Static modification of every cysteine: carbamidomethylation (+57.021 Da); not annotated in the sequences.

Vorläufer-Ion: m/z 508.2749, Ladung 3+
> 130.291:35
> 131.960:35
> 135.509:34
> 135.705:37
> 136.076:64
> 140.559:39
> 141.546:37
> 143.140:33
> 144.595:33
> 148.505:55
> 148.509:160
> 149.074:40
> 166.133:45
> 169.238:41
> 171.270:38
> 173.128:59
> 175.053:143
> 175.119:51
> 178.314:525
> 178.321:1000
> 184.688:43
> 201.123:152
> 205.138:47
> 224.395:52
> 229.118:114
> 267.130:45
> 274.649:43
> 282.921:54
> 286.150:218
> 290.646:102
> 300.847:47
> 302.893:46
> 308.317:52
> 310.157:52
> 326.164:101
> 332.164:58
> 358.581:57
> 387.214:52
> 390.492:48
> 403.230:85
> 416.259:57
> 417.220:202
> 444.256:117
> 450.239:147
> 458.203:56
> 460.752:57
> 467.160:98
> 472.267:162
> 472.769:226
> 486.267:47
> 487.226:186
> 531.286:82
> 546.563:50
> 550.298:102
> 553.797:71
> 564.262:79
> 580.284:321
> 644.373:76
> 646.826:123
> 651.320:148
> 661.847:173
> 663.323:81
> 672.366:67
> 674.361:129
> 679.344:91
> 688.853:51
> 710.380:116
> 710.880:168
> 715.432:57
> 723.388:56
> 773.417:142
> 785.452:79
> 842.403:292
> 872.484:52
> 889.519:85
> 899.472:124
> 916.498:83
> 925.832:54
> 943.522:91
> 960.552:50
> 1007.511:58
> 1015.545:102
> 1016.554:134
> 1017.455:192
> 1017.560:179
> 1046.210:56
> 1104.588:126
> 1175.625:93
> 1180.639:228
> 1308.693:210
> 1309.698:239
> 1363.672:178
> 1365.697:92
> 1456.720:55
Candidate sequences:
#1 SLMATVLGVAYGQGR, probability 0.99
Modifications: none; Molecular formula: C66H111N19O20S; Monoisotopic mass: 1521.7973 Da; Precursor mass error: +3.6 ppm; Precursor neutral mass: 1521.803 Da
Assigned peaks: 580.284 y5, 1309.698 c13 iso1, 1180.639 c12, 1308.693 c13, 417.220 y4, 661.847 y13²⁺, 710.880 z14²⁺ iso1, 201.123 b2, 651.320 y6, 773.417 b8, 1104.588 z11, 710.380 z14²⁺, 290.646 y5²⁺, 326.164 y6²⁺, 1175.625 z12, 943.522 b10, 889.519 c9, 564.262 z5, 136.076 imm. Y, 173.128 a2, 332.164 b3, 460.752 y9²⁺, 872.484 b9, 175.119 y1, 960.552 c10

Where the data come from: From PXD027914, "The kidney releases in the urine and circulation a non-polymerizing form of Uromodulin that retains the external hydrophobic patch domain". The sample: organism: Homo sapiens; method: Orbitrap Fusion Lumos, trypsin digest, EThcD. Digested with trypsin. Peptide fragmentation: EThcD.